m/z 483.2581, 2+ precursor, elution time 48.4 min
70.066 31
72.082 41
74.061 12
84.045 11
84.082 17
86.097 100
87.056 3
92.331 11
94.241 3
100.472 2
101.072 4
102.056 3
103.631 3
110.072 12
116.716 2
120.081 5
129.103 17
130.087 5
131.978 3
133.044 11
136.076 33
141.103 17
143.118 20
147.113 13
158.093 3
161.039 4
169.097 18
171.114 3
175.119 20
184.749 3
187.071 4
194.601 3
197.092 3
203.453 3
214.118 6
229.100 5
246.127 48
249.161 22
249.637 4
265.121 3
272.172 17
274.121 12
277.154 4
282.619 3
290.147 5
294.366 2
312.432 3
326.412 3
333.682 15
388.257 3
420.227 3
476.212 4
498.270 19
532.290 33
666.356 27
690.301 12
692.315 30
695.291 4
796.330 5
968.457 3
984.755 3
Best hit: ADLPAPEPR (high, 95%)
Modifications: none | Calculated mass: 964.4978 Da | Share of listed intensity explained: 34% | Protein match: Uncharacterized protein C6orf47 homolog (D17h6s53e, Q9Z1R4) | Observed mass: 964.502 Da | Residues whose order the peaks leave open: A1-D2, P4-A5, P6-E7
Assignments: y1 175.12, y2 272.17, y4 498.27, y4²⁺ 249.64, y6 666.36, y6²⁺ 333.68, b2 187.07, y1-NH3 158.09, P immonium 70.07, E-H2O immonium 84.05, L/I immonium 86.10, E immonium 102.06

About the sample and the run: Biological source: Mus musculus. The sample: strain: RENCA; tumor type: renal cancer; extract: membrane-enriched fraction. Proteins were cut into peptides with trypsin. Spectra were recorded on Q Exactive using HCD fragmentation.